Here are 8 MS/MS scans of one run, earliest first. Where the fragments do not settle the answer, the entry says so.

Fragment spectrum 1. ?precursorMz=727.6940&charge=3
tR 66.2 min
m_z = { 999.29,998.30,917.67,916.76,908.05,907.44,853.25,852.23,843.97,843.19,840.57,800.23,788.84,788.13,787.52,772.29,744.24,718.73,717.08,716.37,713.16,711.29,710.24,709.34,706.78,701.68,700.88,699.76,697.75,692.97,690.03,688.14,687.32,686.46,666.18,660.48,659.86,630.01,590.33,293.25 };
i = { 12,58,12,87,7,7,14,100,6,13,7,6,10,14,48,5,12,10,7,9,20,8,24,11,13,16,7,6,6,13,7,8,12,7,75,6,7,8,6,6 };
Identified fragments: 590.33 [b5-NH3]; 666.18 [y16+++]; 697.75 [b12++]; 744.24 [y12++]; 787.52 [y6]; 788.13 [y13++]; 852.23 [y14++]; 908.05 [y15-H2O++]; 916.76 [y15++]; 998.30 [y16++]
Putative IDs:
1. NAYEESLDQ[Deamidated]LETLKRENK, possible
2. N[Deamidated]AYEESLDQLETLKRENK, unlikely
3. NAYEESLDQLETLKREN[Deamidated]K, unlikely
Neutral mass: 2180.060 Da

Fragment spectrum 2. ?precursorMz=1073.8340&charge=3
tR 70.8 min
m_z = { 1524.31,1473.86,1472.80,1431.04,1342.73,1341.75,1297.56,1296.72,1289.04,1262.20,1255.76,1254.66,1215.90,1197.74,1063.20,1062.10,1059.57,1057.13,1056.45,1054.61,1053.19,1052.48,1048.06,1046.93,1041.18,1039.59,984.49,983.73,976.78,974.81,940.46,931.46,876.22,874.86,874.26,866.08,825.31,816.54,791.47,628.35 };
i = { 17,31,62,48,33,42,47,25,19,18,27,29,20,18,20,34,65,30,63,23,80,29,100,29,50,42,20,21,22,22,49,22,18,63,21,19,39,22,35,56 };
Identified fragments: 628.35 [y6]; 791.47 [y7]; 825.31 [b13++]; 874.86 [b14++]; 974.81 [b16-H2O++]; 983.73 [b16++]; 1039.59 [y9]; 1197.74 [y11]; 1254.66 [y12]; 1255.76 [y12 isotope]; 1296.72 [b22++]; 1341.75 [y13]; 1342.73 [y13 isotope]; 1472.80 [y26++ or y14]
Putative IDs:
1. C[Carbamidomethyl]DIDIRK[Carbamidomethyl]DLYANNVMSGGTTM[Oxidation]YPGIADR, unlikely
2. [Carbamidomethyl]-C[Carbamidomethyl]DIDIRKDLYANNVMSGGTTM[Oxidation]YPGIADR, unlikely
3. C[Carbamidomethyl]D[Carbamidomethyl]IDIRKDLYANNVMSGGTTM[Oxidation]YPGIADR, unlikely
4. C[Carbamidomethyl]DID[Carbamidomethyl]IRKDLYANNVMSGGTTM[Oxidation]YPGIADR, unlikely
Neutral mass: 3218.480 Da

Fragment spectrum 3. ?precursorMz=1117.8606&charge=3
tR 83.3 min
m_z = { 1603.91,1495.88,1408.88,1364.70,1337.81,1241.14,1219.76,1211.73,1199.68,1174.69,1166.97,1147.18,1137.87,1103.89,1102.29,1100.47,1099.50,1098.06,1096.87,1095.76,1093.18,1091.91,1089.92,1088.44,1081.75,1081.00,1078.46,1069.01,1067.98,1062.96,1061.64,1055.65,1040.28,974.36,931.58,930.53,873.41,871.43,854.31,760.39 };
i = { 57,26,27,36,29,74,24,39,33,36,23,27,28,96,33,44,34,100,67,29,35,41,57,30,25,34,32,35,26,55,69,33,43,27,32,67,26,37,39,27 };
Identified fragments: none made
Putative IDs: no confident match
Neutral mass: 3350.560 Da

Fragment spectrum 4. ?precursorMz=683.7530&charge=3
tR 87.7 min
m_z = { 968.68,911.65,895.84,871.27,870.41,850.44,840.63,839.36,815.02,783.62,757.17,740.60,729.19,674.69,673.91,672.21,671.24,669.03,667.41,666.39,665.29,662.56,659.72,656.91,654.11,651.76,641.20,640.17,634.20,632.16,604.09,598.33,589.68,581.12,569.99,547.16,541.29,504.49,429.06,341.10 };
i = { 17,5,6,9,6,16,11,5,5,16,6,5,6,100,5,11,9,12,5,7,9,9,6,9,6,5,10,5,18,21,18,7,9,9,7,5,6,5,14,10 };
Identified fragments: 840.63 [y16++]
Putative IDs:
1. LKQLDSGLLLVTGPLVINR, unlikely
Neutral mass: 2048.237 Da

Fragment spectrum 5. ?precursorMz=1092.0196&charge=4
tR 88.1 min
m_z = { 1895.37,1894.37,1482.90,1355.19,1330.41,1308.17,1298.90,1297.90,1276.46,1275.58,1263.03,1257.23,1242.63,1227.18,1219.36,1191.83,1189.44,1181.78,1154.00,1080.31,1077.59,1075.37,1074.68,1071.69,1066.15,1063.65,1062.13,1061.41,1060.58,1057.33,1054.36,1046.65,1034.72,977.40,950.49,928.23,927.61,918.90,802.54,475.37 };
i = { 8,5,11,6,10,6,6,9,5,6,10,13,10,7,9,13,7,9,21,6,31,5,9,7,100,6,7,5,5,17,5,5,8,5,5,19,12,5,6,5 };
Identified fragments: none made
Putative IDs: no peptide assigned
Neutral mass: 4364.049 Da

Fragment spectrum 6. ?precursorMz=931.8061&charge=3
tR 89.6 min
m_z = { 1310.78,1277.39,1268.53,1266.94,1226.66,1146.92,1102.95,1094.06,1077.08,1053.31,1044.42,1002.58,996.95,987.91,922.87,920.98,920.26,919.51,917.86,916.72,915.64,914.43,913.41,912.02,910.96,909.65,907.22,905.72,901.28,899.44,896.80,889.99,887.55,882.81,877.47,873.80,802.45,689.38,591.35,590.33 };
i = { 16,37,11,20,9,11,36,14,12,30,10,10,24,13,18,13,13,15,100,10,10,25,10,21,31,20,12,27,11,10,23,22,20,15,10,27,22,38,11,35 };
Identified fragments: 590.33 [y5]; 591.35 [y5 isotope]; 689.38 [y6]; 802.45 [y7]; 887.55 [b15-H2O++]; 896.80 [b15++]; 996.95 [b17++]; 1002.58 [y9]; 1053.31 [b18++]; 1102.95 [b19++]; 1266.94 [b22++]
Putative IDs:
1. [Carbamyl]-LQTESGEFSRQLDEKEALVSQLSR, unlikely
2. LQTESGEFSRQLDEK[Carbamyl]EALVSQLSR, unlikely
Neutral mass: 2792.396 Da

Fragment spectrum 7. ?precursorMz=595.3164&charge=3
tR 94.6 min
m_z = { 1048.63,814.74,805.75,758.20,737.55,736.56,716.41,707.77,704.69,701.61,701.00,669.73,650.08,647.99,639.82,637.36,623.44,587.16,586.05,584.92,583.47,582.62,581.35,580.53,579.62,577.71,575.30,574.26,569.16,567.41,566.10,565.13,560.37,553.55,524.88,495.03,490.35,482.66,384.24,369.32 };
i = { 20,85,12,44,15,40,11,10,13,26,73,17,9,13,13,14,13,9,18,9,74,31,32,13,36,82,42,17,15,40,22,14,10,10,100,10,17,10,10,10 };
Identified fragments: 384.24 [b3]; 490.35 [y4]; 524.88 [y9++]; 574.26 [b11++]; 581.35 [y10++]; 623.44 [b6]; 637.36 [y5]; 647.99 [b12++]; 701.00 [y13++]; 704.69 [b13++]; 736.56 [b7]; 737.55 [b7 isotope]; 758.20 [y14++]; 805.75 [b15++ or y15-H2O++]; 814.74 [y15++]; 1048.63 [y9]
Putative IDs:
1. [Carbamyl]-ILNPAAIPEGQFIDSR, unlikely
Neutral mass: 1782.927 Da

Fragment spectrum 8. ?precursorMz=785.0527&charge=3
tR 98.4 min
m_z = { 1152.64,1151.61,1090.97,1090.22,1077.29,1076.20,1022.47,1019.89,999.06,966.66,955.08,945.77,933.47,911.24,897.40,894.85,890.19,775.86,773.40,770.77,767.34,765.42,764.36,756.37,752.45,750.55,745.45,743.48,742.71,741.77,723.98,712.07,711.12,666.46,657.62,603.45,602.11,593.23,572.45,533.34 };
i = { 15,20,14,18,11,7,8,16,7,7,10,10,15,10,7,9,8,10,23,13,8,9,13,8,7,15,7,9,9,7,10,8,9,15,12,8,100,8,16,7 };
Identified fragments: none made
Putative IDs: not identified
Neutral mass: 2352.136 Da

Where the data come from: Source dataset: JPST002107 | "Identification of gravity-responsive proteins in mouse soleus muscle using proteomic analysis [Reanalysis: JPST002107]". Organism(s): Mus musculus. Recorded for this sample: strain: C57BL/6J; material: soleus muscle; treatment: hindlimb unloading. The protein sample was treated with trypsin for digestion. Acquisition instrument: LTQ Orbitrap Elite. Fragment masses are of low resolution, good to about 0.5 m/z.